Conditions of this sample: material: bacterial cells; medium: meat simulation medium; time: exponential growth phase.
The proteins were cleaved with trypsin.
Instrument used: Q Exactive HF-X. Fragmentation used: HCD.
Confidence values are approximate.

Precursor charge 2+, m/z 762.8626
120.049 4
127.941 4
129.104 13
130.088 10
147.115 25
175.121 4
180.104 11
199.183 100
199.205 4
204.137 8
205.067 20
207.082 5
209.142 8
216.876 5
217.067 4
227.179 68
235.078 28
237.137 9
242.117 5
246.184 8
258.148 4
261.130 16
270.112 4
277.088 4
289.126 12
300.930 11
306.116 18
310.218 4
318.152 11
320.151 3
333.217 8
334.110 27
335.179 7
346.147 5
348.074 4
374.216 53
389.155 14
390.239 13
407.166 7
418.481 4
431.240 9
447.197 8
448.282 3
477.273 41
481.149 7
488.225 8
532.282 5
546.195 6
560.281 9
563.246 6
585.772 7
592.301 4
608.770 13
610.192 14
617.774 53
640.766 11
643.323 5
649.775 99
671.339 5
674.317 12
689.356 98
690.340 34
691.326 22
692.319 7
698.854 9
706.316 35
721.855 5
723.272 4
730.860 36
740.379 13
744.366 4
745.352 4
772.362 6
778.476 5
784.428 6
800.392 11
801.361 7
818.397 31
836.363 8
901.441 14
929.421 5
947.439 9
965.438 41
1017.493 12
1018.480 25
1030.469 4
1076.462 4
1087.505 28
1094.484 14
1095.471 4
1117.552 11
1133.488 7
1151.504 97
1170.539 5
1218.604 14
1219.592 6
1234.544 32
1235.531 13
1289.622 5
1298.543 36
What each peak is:
y1+	147.115
y2+	246.184
y3+	333.217
y4+	390.239
y5+	477.273
y6+	592.301
y7+	689.356
y8+	818.397
y9+	965.438
y10+	1094.484
y11+	1151.504
y12+	1298.543
y12++	649.775
y13++	706.316
b2+	227.179
b3+	374.216
b4+	431.240
b5+	560.281
b7+	836.363
y1-H2O+	129.104
y1-NH3+	130.088
y7-H2O+	671.339
y8-H2O+	800.392
y9-CH4SO+	901.441
y10-H2O+	1076.462
y11-CH4SO+	1087.505
y11-H2O+	1133.488
y12-CH4SO+	1234.544
y12-CH4SO++	617.774
y12-H2O++	640.766
y13-CH4SO++	674.317
b3-CH4SO+	310.218
b6-CH4SO+	643.323
b7-CH4SO+	772.362
a2+	199.183
prec-CH4SO++	730.860
int(M(ox)G)	205.067
int(IM(ox))	261.130
int(EM(ox))	277.088
int(IM(ox)G)	318.152
int(M(ox)GE)	334.110
int(IM(ox)GE)	447.197
int(M(ox)GEM(ox))	481.149
Sequences that fit:
  IIM(ox)GEM(ox)EPDSGSVK, 99%
Formula: C62H105N15O25S2; Error: +17.0 ppm; From protein: ATP-binding cassette domain-containing protein (RAK27_02555, A0AAW9JV58); Protein's organism: Carnobacterium maltaromaticum; Residues whose order the peaks leave open: none